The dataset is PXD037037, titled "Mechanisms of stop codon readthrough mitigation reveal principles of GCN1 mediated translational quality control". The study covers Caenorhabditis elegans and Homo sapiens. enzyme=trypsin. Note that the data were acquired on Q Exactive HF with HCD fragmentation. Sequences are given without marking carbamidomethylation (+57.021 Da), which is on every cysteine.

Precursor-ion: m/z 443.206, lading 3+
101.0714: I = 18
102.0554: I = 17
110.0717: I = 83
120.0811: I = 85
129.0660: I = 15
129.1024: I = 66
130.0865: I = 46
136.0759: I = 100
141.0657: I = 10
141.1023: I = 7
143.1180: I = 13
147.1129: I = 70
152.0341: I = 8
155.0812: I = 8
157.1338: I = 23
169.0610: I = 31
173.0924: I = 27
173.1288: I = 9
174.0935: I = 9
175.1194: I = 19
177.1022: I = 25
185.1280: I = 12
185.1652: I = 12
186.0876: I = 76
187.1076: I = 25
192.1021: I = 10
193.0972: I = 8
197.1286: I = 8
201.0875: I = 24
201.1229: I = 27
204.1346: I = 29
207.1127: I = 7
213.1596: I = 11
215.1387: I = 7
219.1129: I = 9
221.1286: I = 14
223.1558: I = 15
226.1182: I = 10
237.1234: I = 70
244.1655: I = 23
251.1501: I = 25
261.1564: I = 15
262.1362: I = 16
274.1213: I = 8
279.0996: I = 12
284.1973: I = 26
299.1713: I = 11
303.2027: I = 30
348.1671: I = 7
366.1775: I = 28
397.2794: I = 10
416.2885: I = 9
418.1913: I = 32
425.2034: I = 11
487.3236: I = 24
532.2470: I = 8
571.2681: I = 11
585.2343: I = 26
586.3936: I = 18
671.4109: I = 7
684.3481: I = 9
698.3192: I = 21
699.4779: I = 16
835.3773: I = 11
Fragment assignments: 147.11 = y1, 425.20 = y3, 585.23 = y4, 698.32 = y5, 835.38 = y6, 418.19 = y6^2, 532.25 = y8^2, 129.10 = y1-18, 130.09 = y1-17, 237.12 = a2, 366.18 = internal DLH, 110.07 = Imm-H, 136.08 = Imm-Y
Candidates, best first:
1. TYDLHICYDK 0.99
Chemical formula: C59H86N14O19S
Intensity explained: 39%
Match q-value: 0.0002
Protein match: Ubiquitin-like-conjugating enzyme ATG3 (atg-3, Q9N369)
Position in protein: 191-200
Taxon: Caenorhabditis elegans
Neutral mass: 1326.596 Da